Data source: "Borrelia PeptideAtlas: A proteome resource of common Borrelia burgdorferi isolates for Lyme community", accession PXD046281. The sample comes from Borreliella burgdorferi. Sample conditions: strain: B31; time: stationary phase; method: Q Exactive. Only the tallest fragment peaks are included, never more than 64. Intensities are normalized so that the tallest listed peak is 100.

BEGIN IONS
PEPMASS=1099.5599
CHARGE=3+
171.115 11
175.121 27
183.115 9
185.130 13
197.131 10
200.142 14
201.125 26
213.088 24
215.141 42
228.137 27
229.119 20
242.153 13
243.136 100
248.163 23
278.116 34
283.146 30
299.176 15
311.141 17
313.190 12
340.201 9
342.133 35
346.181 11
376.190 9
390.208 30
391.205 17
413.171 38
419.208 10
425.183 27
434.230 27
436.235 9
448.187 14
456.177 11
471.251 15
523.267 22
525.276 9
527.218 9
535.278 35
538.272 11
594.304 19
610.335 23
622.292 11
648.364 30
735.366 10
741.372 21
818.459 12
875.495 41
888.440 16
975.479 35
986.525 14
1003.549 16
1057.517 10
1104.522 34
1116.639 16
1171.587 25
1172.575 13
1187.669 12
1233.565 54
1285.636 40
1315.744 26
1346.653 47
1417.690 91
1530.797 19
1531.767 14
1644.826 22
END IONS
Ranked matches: no confident match
Measured neutral mass: 3295.658 Da